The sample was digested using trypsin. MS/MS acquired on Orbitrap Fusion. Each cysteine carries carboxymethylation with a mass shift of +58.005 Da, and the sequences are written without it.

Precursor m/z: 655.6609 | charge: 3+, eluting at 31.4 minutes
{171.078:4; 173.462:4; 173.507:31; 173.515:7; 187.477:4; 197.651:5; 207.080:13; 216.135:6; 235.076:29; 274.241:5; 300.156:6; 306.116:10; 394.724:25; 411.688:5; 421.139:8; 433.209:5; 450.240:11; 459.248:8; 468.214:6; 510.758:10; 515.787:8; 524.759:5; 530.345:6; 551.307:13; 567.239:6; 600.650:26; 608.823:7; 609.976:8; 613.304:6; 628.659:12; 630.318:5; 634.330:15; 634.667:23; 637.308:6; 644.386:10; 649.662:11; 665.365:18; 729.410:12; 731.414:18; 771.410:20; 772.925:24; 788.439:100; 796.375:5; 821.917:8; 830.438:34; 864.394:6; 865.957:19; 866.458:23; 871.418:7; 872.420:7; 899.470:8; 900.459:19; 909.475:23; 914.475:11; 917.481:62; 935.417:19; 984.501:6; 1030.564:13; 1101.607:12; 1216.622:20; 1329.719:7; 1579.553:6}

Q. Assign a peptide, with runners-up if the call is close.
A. M[+15.9949]SADSKIDALEGSNNRLK
Conf.: 99%

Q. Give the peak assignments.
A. 788.439 [y7], 917.481 [y8], 830.438 [y15^2], 235.076 [b2], 394.724 [y7^2], 772.925 [y14^2], 866.458 [y16^2 M+1], 909.475 [y17^2], 634.667 [precursor-CH4SO^3 M+1], 771.410 [y7-NH3], 1216.622 [y11], 935.417 [b9], 900.459 [y8-NH3], 865.957 [y16^2], 731.414 [y6], 665.365 [y12^2], 634.330 [precursor-CH4SO^3], 1030.564 [y9], 207.080 [a2], 551.307 [y10^2], 1101.607 [y10], 729.410 [y13^2], 450.240 [y8-H2O^2], 649.662 [precursor-H2O^3], 644.386 [y5], 306.116 [b3], 459.248 [y8^2], 899.470 [y8-H2O], 421.139 [b4], 515.787 [y9^2], 821.917 [y15-NH3^2], 872.420 [b9-CH4SO M+1], 871.418 [b9-CH4SO], 608.823 [y11^2], 1329.719 [y12], 530.345 [y4], 468.214 [b9^2], 984.501 [b10-CH4SO], 300.156 [int. IDA], 216.135 [int. SK], 524.759 [b10^2], 171.078 [b2-CH4SO]